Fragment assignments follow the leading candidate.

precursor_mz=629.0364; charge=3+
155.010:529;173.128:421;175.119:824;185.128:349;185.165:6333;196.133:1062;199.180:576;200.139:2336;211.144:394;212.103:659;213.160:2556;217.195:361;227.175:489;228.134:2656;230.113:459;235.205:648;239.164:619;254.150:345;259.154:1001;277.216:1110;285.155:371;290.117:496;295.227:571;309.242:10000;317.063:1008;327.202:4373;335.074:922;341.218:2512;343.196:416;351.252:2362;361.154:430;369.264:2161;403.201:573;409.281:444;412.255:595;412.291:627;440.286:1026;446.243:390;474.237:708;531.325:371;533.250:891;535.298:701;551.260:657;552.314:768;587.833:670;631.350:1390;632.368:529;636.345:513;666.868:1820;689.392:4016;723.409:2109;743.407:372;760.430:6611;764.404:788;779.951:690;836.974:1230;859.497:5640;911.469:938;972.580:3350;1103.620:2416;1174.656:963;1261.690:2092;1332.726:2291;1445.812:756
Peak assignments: {"175.119": "y1 +R", "531.325": "y4 +VKE", "632.368": "y5 +T", "689.392": "y6 +G", "760.430": "y7 +A", "859.497": "y8 +V", "972.580": "y9 +L", "1103.620": "y10 +M", "552.314": "y10^2+", "1174.656": "y11 +A", "587.833": "y11^2+", "1261.690": "y12 +S", "631.350": "y12^2+", "1332.726": "y13 +A", "666.868": "y13^2+", "1445.812": "y14 +L", "723.409": "y14^2+", "779.951": "y15^2+ +L", "836.974": "y16^2+ +N", "213.160": "b2 +VI", "327.202": "b3 +N", "440.286": "b4 +L", "743.407": "y7-NH3", "185.165": "a2", "412.291": "a4", "185.128": "int. LA", "199.180": "int. LL-CO", "200.139": "int. IN-CO", "212.103": "int. ASA-H2O", "227.175": "int. LL", "228.134": "int. IN", "230.113": "int. ASA", "290.117": "int. SAM", "341.218": "int. INL", "343.196": "int. LASA", "361.154": "int. ASAM", "403.201": "int. SAML", "412.255": "int. NLLA"}
Rank 1: VINLLASAMLVAGTVKER, 0.99
Modified residues: none
Molecular formula: C83H149N23O24S
Precursor mass error: +0.4 ppm
Explained intensity: 69%
Cleavages seen: 14 of 17
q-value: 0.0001
Protein match: LP21121p (dmCG15098, Q4QQB9)
Neutral mass: 1884.087 Da
Likely also present: SSFNGIVATVFGATGFVGR (3+), giving y5 535.298, y6 636.345, y8 764.404, y9 911.469

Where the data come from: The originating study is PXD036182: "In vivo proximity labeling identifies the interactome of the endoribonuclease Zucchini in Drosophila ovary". This sample is of Drosophila melanogaster origin. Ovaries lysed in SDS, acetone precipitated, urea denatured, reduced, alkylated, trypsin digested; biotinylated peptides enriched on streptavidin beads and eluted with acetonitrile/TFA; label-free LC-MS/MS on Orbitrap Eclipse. Conditions of this sample: material: ovary; genotype: transgenic Zucchini-TurboID; treatment: bait: Zucchini-TurboID; extract: streptavidin-enriched biotinylated peptides. Digestion was done with trypsin. For these measurements the instrument was Orbitrap Eclipse and fragmentation was done by HCD.